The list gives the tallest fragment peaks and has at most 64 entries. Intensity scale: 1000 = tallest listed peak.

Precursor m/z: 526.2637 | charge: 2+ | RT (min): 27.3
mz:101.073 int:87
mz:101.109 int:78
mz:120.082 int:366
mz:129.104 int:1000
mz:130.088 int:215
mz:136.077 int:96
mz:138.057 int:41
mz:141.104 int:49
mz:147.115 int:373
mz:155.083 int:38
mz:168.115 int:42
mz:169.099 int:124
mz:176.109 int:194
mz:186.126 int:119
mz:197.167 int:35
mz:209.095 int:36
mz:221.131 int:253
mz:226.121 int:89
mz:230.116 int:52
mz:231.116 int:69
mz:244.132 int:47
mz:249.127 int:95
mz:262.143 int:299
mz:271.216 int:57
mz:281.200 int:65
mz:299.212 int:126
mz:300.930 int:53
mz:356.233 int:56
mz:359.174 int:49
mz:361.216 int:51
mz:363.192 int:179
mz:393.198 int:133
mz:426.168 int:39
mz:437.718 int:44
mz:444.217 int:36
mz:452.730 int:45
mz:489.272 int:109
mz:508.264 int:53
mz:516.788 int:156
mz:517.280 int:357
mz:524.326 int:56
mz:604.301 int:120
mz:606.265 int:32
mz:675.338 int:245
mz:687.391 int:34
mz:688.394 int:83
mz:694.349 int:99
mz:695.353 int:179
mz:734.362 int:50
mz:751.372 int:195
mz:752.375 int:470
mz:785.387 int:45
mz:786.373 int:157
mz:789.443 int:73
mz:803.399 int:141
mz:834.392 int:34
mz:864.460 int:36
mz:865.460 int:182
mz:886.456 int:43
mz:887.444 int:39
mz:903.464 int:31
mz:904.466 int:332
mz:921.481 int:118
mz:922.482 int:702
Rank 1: FTQADGAVDK
Est. probability: 99%
Mods: none
Calculated mass: 1050.4982 Da
Bond coverage: 8 of 9
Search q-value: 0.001
Precursor neutral mass: 1050.513 Da
Peaks accounted for: {"imm. Q": 101.073, "imm. K": 101.109, "imm. F": 120.082, "y1-H2O": 129.104, "y1-NH3": 130.088, "y1": 147.115, "a2": 221.131, "b2-H2O": 231.116, "y2-H2O": 244.132, "b2": 249.127, "y2": 262.143, "b3-H2O": 359.174, "y3": 361.216, "y8-H2O^2": 393.198, "y9-NH3^2": 444.217, "y9^2": 452.730, "y5": 489.272, "y6": 604.301, "y7": 675.338, "y8-H2O": 785.387, "y8-NH3": 786.373, "y8": 803.399}
Another precursor seems to contribute: KGIGPAYTDK/2 at m/z 525.29, with b2 186.126, b3 299.212, b4 356.233, y3 363.192, b6 524.326, b7 687.391, y6 694.349, y7 751.372, y8 864.460, b9 903.464, y9 921.481

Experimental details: The sample: material: bacterial cells; medium: meat simulation medium; time: exponential growth phase. Protease for the digest: trypsin. These are HCD spectra acquired on Q Exactive HF-X.